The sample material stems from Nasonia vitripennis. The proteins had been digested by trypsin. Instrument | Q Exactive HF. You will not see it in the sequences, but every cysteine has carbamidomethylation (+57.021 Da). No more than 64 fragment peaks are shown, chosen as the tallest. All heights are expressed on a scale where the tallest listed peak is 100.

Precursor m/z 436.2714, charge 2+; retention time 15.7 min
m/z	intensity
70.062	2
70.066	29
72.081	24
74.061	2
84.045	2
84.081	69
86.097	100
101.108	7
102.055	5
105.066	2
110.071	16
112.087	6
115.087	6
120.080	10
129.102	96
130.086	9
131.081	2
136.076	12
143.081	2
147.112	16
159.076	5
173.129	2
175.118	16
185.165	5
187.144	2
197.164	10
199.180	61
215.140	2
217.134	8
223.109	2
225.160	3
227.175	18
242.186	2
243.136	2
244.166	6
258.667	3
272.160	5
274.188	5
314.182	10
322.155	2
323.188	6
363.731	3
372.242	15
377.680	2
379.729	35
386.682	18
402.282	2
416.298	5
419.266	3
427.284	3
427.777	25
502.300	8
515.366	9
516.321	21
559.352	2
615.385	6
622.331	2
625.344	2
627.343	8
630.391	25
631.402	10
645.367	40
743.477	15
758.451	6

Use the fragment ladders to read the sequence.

The 2+ precursor ion, m/z 436.2714, has neutral mass 870.528 Da.

With water plus a proton (19.018) as the starting point, the y ladder from the C-terminus reads:
y1 175.118: +156.100 = R
y2 274.188: +99.070 = V
y3 402.282: +128.094 = K
y4 516.321: +114.039 = N
y5 645.367: +129.046 = E
y6 758.451: +113.084 = L/I
End of the y ladder to MH+: 113.08 = L/I

The spectrum is assigned to LLENKVR, calculated mass 870.529 Da. The mass differences alone cannot distinguish L from I.

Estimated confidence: 0.99
Assignments: 175.12 (y1 +R), 274.19 (y2 +V), 402.28 (y3 +K), 516.32 (y4 +N), 258.67 (y4^2), 645.37 (y5 +E), 323.19 (y5^2), 758.45 (y6 +L), 379.73 (y6^2), 227.18 (b2 +LL), 314.18 (y5-18^2), 199.18 (a2), 215.14 (int(LE-28)), 243.14 (int(LE)), 72.08 (imm(V)), 84.05 (imm(E-18)), 84.08 (imm(K-17)), 86.10 (imm(L/I)), 101.11 (imm(K)), 102.06 (imm(E)), 112.09 (imm(R-17))